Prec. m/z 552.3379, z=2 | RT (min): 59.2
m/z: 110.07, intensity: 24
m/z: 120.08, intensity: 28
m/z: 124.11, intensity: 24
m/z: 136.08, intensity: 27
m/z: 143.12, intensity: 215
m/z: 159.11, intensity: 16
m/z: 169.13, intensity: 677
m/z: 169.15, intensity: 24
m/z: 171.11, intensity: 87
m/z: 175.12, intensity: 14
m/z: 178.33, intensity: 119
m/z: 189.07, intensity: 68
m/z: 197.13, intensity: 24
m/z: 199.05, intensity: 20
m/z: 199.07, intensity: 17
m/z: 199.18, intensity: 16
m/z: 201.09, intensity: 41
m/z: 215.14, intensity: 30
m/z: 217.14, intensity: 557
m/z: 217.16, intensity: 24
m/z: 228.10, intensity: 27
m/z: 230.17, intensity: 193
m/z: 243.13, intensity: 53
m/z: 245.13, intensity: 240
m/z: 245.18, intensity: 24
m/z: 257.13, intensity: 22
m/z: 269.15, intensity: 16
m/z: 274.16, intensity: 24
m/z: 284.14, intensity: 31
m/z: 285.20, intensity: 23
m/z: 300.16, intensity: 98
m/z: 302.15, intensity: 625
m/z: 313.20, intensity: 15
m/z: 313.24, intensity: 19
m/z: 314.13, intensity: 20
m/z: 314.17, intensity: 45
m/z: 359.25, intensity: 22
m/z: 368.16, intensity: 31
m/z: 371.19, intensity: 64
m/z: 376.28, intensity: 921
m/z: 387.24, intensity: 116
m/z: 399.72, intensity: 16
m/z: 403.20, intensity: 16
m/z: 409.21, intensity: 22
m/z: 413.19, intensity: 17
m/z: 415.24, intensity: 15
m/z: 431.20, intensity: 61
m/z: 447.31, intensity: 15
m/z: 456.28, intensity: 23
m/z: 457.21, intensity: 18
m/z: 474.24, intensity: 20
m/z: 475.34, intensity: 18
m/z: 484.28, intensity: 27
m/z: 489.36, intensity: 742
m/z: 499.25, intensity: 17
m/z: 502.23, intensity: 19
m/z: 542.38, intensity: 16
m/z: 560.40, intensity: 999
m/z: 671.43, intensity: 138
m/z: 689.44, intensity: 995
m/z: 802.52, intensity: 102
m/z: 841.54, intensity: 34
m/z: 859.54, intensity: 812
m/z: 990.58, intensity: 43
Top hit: LMGLEALK(tmt)
Reliability: confident
Modified residues: a TMT 6/10/11-plex tag on K8; Formula: C47[13C]4H91N10[15N]O13S; Theoretical neutral mass: 1102.6623 Da; Precursor mass error: -1.0 ppm; Backbone bonds with an ion: 7 of 7; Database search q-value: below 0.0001; From protein: T-complex protein 1 subunit epsilon (CCT5, P48643); Protein positions: 28-35; Species: Homo sapiens
Annotation: 560.40 [y3], 689.44 [y4], 376.28 [y1], 859.54 [y6], 489.36 [y2], 302.15 [b3], 217.14 [a2], 245.13 [b2], 143.12 [internal GL-CO], 230.17 [cleaved tag], 671.43 [y4-H2O], 387.24 [a4], 802.52 [y5], 300.16 [internal GLE], 171.11 [internal GL], 189.07 [internal MG], 371.19 [internal GLEA], 431.20 [internal MGLE], 243.13 [internal LE], 314.17 [internal LEA], 990.58 [y7], 201.09 [internal EA], 841.54 [y6-H2O], 284.14 [b3-H2O], 215.14 [internal LE-CO], 274.16 [a3], 359.25 [y1-NH3], 542.38 [y3-H2O], 415.24 [b4]

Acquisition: Derived from Homo sapiens. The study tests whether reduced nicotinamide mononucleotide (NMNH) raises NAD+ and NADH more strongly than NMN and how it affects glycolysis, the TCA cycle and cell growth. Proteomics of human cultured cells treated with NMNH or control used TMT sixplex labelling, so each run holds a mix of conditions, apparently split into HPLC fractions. The sample: material: cultured cells. The peptides come from proteins digested with trypsin. The instrument in this experiment was Orbitrap Fusion Lumos; ions were fragmented by HCD.